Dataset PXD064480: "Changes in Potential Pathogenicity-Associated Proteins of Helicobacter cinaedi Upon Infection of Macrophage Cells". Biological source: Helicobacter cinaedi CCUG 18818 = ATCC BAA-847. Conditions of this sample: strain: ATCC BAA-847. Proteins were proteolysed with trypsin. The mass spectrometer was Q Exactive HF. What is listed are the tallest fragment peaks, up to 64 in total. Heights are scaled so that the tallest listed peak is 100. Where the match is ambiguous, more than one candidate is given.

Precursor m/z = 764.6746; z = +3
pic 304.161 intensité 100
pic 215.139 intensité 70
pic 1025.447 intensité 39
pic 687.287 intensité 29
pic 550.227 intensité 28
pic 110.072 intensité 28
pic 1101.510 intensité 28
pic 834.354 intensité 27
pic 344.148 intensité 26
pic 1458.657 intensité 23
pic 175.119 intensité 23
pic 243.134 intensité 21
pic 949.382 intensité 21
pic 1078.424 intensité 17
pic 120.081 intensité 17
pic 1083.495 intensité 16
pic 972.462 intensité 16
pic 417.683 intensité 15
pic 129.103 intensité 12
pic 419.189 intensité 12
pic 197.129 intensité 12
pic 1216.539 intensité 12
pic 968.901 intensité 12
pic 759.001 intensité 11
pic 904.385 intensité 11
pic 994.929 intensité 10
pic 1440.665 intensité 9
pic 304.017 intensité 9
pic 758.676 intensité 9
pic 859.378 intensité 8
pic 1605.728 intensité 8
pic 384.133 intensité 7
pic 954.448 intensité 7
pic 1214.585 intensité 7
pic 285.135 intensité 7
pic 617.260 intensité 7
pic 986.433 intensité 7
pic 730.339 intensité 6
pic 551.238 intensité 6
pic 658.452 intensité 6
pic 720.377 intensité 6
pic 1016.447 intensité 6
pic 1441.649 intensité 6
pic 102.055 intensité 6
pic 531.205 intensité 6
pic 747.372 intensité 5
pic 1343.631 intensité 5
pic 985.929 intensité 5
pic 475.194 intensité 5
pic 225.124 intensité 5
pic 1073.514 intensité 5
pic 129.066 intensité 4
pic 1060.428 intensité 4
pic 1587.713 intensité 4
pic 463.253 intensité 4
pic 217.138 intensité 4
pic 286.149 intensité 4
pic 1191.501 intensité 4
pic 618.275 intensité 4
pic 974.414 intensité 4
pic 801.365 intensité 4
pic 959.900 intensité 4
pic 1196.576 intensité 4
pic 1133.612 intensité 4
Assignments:
175.12  y1 +R
304.16  y2 +E
419.19  y3 +D
550.23  y4 +M
687.29  y5 +H
344.15  y5++
834.35  y6 +F
417.68  y6++
949.38  y7 +D
475.19  y7++
1078.42  y8 +E
1191.50  y9 +I
904.39  y14++
968.90  y15++ +E
1025.45  y16++ +L
243.13  b2 +EI
972.46  b8
1101.51  b9 +E
1214.59  b10 +I
1343.63  b11 +E
1458.66  b12 +D
1605.73  b13 +F
994.93  b16++ +HMD
286.15  y2-H2O
531.21  y8-NH3++
959.90  y15-H2O++
1016.45  y16-H2O++
225.12  b2-H2O
954.45  b8-H2O
1083.50  b9-H2O
1196.58  b10-H2O
1587.71  b13-H2O
985.93  b16-H2O++
102.06  a1
215.14  a2
1073.51  a9
758.68  p-H2O+++
759.00  p-NH3+++
285.14  int FH
384.13  int HMD
110.07  imm H
120.08  imm F
986.43  b16-H2O++ iso1
Top hit: EILEERSDEIEDFHMDER
How sure: high
Modified residues: none
Theoretical neutral mass: 2291.0012 Da
Precursor mass error: +0.3 ppm
Share of listed intensity explained: 84%
Bonds covered: 13 of 17
Source protein: Competence/damage-inducible domain-containing protein (HCBAA847_2010, A0AAI8MP95)
Position in protein: 58-75
Organism: Helicobacter cinaedi
Neutral mass: 2291.002 Da
Order not fixed by the main ion series: E1-I2, E5-D8